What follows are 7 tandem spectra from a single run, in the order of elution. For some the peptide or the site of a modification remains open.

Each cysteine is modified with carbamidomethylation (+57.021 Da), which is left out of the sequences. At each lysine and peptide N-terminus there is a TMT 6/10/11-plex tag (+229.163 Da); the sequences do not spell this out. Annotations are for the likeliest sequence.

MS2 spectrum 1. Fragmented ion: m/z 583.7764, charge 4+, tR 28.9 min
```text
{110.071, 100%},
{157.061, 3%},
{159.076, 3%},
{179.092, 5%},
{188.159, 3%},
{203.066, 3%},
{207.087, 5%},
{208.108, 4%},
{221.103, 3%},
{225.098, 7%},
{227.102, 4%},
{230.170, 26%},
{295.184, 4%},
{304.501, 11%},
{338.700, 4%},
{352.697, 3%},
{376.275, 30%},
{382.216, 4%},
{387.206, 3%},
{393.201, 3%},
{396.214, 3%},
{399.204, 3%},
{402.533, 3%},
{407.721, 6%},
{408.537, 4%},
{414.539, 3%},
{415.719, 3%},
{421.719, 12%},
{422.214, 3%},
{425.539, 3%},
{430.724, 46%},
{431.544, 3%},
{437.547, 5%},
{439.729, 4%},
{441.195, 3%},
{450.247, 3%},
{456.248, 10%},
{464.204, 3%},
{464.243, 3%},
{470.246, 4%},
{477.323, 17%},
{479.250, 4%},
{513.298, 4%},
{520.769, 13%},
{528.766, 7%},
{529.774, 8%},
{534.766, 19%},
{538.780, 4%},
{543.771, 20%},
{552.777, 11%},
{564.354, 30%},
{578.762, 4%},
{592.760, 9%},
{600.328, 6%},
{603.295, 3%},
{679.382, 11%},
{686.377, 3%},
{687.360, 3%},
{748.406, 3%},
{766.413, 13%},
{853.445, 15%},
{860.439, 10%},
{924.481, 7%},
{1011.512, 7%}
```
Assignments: imm H at 110.071, internal SA at 159.076, internal SD at 203.066, internal HS-H2O at 207.087, internal HS at 225.098, internal PE at 227.102, tag ion at 230.170, b5^2+ at 352.697, y1 at 376.275, b6-H2O^2+ at 387.206, b6^2+ at 396.214, b7-H3PO4^2+ at 430.724, b10^3+ at 441.195, y2 at 477.323, b8-H3PO4^2+ at 479.250, b3-NH3 at 513.298, b9-H3PO4^2+ at 543.771, y3 at 564.354, b9^2+ at 592.760, b4-NH3 at 600.328, y4 at 679.382, b5-H2O at 686.377, b5-NH3 at 687.360, y5-H2O at 748.406, y5 at 766.413, y6 at 853.445, b7-H3PO4 at 860.439, y7 at 924.481, y8 at 1011.512
Candidate sequences: {"RGSSSSS[+79.9663]PEHSASSDSTK": "good, 90%", "RGSSSS[+79.9663]SPEHSASSDSTK": "speculative, 10%"}
Modified residues: phosphorylation on S7
Mass error: +0.8 ppm
Share of listed intensity explained: 68%

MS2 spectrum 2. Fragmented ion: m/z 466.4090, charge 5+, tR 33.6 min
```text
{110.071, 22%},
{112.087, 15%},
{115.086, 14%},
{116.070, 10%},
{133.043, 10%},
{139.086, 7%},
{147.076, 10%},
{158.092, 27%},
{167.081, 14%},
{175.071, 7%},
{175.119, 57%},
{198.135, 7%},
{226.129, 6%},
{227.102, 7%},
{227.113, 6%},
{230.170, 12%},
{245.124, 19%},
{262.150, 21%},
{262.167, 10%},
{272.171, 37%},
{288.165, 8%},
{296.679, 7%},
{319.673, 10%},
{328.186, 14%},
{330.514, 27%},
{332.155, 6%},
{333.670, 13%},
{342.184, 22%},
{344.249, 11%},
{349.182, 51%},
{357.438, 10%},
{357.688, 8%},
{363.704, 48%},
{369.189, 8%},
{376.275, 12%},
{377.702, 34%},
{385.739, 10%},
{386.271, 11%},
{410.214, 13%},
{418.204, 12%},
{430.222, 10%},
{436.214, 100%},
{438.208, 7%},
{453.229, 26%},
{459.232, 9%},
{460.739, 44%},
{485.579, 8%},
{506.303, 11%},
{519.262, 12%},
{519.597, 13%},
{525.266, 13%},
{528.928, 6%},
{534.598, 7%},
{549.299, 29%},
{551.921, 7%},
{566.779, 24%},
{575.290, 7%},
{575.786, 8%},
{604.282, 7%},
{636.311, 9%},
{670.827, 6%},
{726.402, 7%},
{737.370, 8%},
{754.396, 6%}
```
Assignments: imm H at 110.071, imm R-NH3 at 112.087, imm C(cam) at 133.043, internal SS-CO at 147.076, y1-NH3 at 158.092, internal SS at 175.071, y1 at 175.119, internal PE at 227.102, tag ion at 230.170, y2-NH3 at 245.124, y2 at 262.150, b2^2+ at 262.167, y3-NH3 at 332.155, b3-NH3^2+ at 333.670, b3^2+ at 342.184, y3 at 349.182, b4-NH3^2+ at 369.189, b4^2+ at 377.702, b1 at 386.271, y4-H2O at 418.204, y4 at 436.214, b6-H3PO4^2+ at 460.739, b2-NH3 at 506.303, y5 at 549.299, b8-H3PO4^2+ at 566.779, a4 at 726.402, b4-NH3 at 737.370, b4 at 754.396
Candidate sequences: {"RHCAPS[+79.9663]PDRS[+79.9663]PELSSSR": "firm, 99%"}
Modified residues: phosphorylation on S6 and phosphorylation on S10
Mass error: +0.2 ppm
Share of listed intensity explained: 58%

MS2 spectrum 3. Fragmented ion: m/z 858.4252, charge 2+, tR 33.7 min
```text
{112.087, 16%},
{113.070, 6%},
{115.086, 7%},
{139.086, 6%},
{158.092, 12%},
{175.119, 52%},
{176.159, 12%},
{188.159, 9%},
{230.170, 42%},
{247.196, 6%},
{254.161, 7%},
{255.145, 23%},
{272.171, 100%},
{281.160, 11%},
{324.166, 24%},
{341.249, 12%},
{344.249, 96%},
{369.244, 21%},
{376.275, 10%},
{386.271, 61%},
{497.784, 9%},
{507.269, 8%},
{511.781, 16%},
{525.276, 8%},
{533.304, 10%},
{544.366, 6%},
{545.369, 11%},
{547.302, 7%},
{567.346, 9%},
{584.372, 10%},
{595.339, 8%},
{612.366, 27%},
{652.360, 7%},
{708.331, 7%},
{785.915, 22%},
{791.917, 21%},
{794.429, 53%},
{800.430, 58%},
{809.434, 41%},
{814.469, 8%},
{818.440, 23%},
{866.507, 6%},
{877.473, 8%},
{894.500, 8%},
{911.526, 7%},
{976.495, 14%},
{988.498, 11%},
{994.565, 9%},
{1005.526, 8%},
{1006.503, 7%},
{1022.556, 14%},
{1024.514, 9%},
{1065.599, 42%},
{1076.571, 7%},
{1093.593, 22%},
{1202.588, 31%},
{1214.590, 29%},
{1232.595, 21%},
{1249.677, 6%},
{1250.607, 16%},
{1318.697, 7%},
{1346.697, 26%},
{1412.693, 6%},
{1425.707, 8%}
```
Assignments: imm R-NH3 at 112.087, y1-NH3 at 158.092, y1 at 175.119, tag ion at 230.170, y2-H2O at 254.161, y2-NH3 at 255.145, y2 at 272.171, b1 at 386.271, b8^2+ at 511.781, y5-H3PO4 at 525.276, b9^2+ at 547.302, a3 at 584.372, b3-NH3 at 595.339, b3 at 612.366, b4-NH3 at 652.360, precursor-H3PO4^2+ at 809.434, a7 at 866.507, b7-NH3 at 877.473, b7 at 894.500, a8 at 994.565, b8-NH3 at 1005.526, y11-H3PO4 at 1006.503, b8 at 1022.556, a9 at 1065.599, b9-NH3 at 1076.571, b9 at 1093.593, y13-H3PO4 at 1232.595, b12-H3PO4 at 1346.697
Candidate sequences: {"RPEGPGAQAPSS[+79.9663]PR": "good, 95%"}
Modified residues: phosphorylation on S12
Mass error: +0.2 ppm
Share of listed intensity explained: 50%

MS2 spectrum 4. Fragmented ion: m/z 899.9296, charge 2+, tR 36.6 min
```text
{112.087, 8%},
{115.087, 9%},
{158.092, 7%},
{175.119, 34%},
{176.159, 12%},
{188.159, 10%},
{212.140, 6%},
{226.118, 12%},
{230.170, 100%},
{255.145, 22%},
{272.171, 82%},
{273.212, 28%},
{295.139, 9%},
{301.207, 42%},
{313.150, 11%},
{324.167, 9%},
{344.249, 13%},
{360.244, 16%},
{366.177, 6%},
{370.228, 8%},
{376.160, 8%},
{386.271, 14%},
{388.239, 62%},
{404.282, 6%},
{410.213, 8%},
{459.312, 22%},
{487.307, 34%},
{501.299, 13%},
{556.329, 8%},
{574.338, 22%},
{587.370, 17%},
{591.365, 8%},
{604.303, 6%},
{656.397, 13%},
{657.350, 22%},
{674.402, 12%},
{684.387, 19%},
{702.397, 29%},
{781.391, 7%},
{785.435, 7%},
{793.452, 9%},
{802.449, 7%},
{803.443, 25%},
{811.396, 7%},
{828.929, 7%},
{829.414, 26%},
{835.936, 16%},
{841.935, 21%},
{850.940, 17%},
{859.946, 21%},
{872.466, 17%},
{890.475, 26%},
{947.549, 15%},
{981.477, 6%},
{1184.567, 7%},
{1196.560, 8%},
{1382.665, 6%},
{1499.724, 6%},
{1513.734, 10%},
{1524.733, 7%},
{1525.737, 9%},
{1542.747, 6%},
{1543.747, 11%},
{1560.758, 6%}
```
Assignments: imm R-NH3 at 112.087, y1-NH3 at 158.092, y1 at 175.119, internal PQ at 226.118, tag ion at 230.170, y2-NH3 at 255.145, y2 at 272.171, a1 at 273.212, internal PQS-H2O at 295.139, b1 at 301.207, internal PQS at 313.150, a2 at 360.244, b2-H2O at 370.228, b2 at 388.239, a3 at 459.312, b3 at 487.307, b4-H2O at 556.329, b4 at 574.338, y6 at 604.303, a5 at 674.402, b5-H2O at 684.387, b5 at 702.397, b6-H2O at 785.435, b6 at 803.443, y8-H2O at 811.396, y8 at 829.414, precursor-H3PO4^2+ at 850.940, b7-H3PO4 at 872.466
Candidate sequences: {"ASVSQTS[+79.9663]PQSASSPR": "fair, 80%", "ASVSQTSPQSASS[+79.9663]PR": "speculative, 15%"}

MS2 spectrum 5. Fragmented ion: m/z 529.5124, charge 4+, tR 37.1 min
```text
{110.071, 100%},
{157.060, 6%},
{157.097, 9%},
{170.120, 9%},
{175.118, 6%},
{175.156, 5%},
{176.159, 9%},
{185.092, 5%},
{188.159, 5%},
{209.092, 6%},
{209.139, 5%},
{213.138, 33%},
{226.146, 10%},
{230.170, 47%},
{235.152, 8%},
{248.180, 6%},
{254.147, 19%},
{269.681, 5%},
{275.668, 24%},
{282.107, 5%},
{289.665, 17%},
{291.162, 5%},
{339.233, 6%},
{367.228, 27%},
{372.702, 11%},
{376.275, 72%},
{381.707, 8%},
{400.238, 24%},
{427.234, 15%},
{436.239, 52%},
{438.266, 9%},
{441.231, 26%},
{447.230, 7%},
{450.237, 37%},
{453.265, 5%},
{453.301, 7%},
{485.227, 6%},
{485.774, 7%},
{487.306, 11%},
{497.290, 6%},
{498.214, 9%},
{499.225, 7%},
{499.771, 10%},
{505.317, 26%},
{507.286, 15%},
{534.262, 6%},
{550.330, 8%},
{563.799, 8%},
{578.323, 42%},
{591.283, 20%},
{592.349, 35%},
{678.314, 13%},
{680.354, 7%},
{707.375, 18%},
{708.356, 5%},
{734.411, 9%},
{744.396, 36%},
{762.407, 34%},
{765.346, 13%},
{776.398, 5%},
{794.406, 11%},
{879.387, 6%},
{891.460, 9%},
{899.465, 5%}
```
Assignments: imm H at 110.071, internal PS-CO at 157.097, internal PS at 185.092, tag ion at 230.170, b3-H3PO4^2+ at 254.147, b4-H3PO4^2+ at 289.665, a1 at 339.233, b1 at 367.228, y1 at 376.275, b6-H3PO4^2+ at 381.707, b2 at 438.266, b7-H3PO4^2+ at 450.237, y2-H2O at 487.306, b7^2+ at 499.225, b8-H3PO4^2+ at 499.771, y2 at 505.317, b3-H3PO4 at 507.286, b9-H3PO4^2+ at 563.799, b4-H3PO4 at 578.323, y3 at 592.349, y4 at 707.375, b6-H3PO4 at 762.407, y5-H2O at 776.398, y5 at 794.406, y6 at 891.460, b7-H3PO4 at 899.465
Candidate sequences: {"HAS[+79.9663]APSHVQPSDSEK": "firm, 99%"}
Modified residues: phosphorylation on S3
Mass error: +0.3 ppm
Share of listed intensity explained: 57%

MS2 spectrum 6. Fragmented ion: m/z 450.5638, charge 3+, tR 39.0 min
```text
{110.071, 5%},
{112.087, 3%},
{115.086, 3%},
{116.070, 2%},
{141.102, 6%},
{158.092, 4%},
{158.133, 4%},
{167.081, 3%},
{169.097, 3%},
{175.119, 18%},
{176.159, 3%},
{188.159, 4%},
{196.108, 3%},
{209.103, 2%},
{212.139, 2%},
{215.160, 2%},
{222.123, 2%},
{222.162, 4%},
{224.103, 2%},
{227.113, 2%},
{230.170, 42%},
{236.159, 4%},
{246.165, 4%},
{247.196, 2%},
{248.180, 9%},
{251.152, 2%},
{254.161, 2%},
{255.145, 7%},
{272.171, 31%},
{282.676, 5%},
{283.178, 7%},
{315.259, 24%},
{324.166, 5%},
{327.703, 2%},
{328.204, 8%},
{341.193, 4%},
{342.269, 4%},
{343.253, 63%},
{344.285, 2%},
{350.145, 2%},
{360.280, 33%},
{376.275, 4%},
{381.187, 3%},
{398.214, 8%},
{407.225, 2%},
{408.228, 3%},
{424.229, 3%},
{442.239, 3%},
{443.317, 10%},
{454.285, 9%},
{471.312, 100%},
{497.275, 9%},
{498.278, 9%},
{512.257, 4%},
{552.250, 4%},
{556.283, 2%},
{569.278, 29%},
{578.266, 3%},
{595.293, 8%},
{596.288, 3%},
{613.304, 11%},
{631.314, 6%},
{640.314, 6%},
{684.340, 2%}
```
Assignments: imm R-NH3 at 112.087, internal PA-CO at 141.102, y1-NH3 at 158.092, internal PA at 169.097, y1 at 175.119, tag ion at 230.170, y2-H2O at 254.161, y2-NH3 at 255.145, y2 at 272.171, a1 at 315.259, y3-H3PO4 at 341.193, b1 at 343.253, y4-H3PO4 at 442.239, a2 at 443.317, b2-NH3 at 454.285, b2 at 471.312, y5-H3PO4 at 556.283, y6-H3PO4 at 613.304, y7-H3PO4 at 684.340
Candidate sequences: {"IQPAGNTS[+79.9663]PR": "good, 95%"}
Modified residues: phosphorylation on S8
Mass error: -0.6 ppm
Share of listed intensity explained: 59%

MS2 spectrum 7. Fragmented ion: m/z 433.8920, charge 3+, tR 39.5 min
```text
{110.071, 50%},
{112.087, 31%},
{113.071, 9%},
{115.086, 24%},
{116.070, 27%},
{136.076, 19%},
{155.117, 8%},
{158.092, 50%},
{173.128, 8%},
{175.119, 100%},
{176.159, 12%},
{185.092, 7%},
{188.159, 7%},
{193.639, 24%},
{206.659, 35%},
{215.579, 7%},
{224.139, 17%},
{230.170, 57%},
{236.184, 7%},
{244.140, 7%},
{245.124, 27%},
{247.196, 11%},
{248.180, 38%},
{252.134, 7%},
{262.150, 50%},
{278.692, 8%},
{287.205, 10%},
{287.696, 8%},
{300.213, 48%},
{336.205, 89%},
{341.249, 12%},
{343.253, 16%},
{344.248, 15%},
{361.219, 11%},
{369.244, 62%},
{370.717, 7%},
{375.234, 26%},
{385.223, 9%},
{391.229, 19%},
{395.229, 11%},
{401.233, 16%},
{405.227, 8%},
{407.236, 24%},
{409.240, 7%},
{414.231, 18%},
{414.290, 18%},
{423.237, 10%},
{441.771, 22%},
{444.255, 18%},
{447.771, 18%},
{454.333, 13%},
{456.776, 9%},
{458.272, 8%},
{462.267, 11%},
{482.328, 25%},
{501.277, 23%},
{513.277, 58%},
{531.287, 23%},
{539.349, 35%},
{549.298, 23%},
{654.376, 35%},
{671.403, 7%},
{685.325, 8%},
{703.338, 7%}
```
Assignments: imm R-NH3 at 112.087, y1-NH3 at 158.092, y1 at 175.119, b1^2+ at 193.639, tag ion at 230.170, y2-H2O at 244.140, y2-NH3 at 245.124, y2 at 262.150, b3^2+ at 278.692, b4^2+ at 336.205, b5-H3PO4^2+ at 370.717, y3 at 375.234, precursor-H3PO4^3+ at 401.233, b6-H3PO4^2+ at 414.231, y4-H2O at 444.255, y4 at 462.267, b2-NH3 at 482.328, y5-H3PO4 at 531.287, b3-NH3 at 539.349, b4-NH3 at 654.376, b4 at 671.403, y7-H3PO4 at 703.338
Candidate sequences: {"RLGDS[+79.9663]SLSR": "good, 90%", "RLGDSS[+79.9663]LSR": "speculative, 10%"}
Modified residues: phosphorylation on S5
Mass error: -0.4 ppm
Share of listed intensity explained: 47%

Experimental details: Species of origin: Homo sapiens. Recorded for this sample: strain: KKU-100; material: biliary tract cancer cells; extract: IMAC phosphopeptide enrichment. Proteins were cut into peptides with trypsin. Tandem mass spectra were obtained on Q Exactive.